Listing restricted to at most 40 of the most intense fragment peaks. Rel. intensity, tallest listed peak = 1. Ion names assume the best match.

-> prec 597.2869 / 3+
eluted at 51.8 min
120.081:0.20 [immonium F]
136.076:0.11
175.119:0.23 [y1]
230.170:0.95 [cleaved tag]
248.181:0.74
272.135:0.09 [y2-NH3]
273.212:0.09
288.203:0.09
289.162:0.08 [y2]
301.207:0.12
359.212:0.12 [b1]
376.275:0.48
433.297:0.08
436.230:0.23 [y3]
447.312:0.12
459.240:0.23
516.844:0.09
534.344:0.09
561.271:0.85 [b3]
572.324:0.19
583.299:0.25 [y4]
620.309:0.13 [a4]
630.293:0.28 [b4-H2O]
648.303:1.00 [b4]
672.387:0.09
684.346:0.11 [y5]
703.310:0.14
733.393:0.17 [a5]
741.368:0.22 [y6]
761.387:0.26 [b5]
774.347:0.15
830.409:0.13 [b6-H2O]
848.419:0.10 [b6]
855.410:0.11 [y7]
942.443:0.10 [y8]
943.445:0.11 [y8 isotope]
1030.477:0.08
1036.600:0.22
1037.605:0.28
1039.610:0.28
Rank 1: (+229.16)-ESDSLSSNGTFFNR - 0.90
PTMs: a TMT 6/10/11-plex tag on the N-terminus; Chemical formula: C73[13C]4H117N20[15N]O28; Precursor error: -5.2 ppm; Bond coverage: 12 of 13; Neutral mass: 1788.839 Da

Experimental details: In terms of species, the sample is from Drosophila melanogaster. Recorded for this sample: run type: fraction series; strain: w1118; material: thorax (skeletal muscle), male; mixed conditions: age 1 week and 8 weeks; fraction: 9. The protein sample was treated with trypsin for digestion. Instrument: Orbitrap Fusion (fragmentation by HCD).